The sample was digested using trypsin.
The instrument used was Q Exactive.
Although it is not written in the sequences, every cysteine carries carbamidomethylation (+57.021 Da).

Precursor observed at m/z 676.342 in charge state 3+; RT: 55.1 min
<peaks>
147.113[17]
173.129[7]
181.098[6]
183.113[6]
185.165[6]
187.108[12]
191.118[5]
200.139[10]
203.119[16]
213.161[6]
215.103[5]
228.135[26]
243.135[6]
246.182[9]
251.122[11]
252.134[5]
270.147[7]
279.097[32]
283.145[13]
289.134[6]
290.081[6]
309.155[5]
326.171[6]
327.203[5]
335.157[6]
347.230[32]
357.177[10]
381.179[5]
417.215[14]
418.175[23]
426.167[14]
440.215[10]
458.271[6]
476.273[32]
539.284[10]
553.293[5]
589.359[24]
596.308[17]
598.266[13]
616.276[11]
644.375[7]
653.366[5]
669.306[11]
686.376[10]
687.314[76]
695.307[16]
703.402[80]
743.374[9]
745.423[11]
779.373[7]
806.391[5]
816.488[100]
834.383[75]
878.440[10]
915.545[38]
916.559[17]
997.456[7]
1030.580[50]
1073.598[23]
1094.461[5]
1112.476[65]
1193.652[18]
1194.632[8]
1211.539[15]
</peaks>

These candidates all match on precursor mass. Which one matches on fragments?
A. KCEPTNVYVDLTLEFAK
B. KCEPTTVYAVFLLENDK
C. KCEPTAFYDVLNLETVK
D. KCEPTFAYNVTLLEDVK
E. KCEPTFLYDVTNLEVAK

C

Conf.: secure, 99%
Peak identities: y1 147.11 | internal-VL-CO 185.17 | internal-DV-CO 187.11 | internal-LN-CO 200.14 | internal-VL 213.16 | internal-DV 215.10 | internal-LN 228.14 | internal-LE 243.14 | y2 246.18 | internal-PTA-H2O 252.13 | internal-PTA 270.15 | internal-YD 279.10 | b2 289.13 | internal-CE 290.08 | internal-VLN 327.20 | b6-H2O 2+ 335.16 | y3 347.23 | internal-NLE 357.18 | internal-PTAF 417.22 | b3 418.18 | internal-FYD 426.17 | y4 476.27 | y5 589.36 | b5-H2O 598.27 | b5 616.28 | b6-H2O 669.31 | y6-NH3 686.38 | b6 687.31 | internal-PTAFYD 695.31 | y6 703.40 | a7 806.39 | y7 816.49 | b7 834.38 | y8 915.55 | b8 997.46 | y9 1030.58 | b9-H2O 1094.46 | b9 1112.48 | y10 1193.65 | b10 1211.54